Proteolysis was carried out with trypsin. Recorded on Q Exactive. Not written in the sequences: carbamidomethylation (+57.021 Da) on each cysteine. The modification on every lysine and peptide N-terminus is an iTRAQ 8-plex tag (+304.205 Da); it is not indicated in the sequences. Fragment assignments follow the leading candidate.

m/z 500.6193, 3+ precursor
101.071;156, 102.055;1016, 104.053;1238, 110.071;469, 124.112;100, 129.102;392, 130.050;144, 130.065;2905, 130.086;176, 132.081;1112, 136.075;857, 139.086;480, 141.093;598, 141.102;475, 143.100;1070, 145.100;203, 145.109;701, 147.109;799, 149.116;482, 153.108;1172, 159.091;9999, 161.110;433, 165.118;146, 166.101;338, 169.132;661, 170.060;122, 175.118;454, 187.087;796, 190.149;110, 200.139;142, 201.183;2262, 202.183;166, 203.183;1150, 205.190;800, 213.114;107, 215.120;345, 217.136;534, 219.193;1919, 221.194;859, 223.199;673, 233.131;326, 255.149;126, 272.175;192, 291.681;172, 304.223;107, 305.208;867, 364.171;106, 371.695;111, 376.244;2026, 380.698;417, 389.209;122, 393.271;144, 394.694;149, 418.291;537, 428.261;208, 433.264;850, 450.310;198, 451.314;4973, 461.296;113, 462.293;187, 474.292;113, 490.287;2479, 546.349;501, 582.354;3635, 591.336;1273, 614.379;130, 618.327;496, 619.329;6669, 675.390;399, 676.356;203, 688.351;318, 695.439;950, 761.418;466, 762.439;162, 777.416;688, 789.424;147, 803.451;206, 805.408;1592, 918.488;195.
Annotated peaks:
* 451.314 = y1 +K
* 582.354 = y2 +M
* 291.681 = y2++
* 695.439 = y3 +L
* 376.244 = b1 +A
* 490.287 = b2 +N
* 619.329 = b3 +E
* 805.408 = b4 +W
* 918.488 = b5 +L
* 462.293 = a2
* 591.336 = a3
* 777.416 = a4
* 102.055 = imm(E)
* 104.053 = imm(M)
* 159.091 = imm(W)
* 305.208 = cleaved tag
Proposed sequence: ANEWLMK
Estimated confidence: very likely
Chemical formula: C54[13C]14H110N16[15N]2O17S; Calculated monoisotopic mass: 1498.8427 Da; Matched intensity: 55%; Bond coverage: 6 of 6; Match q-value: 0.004; Observed mass: 1498.836 Da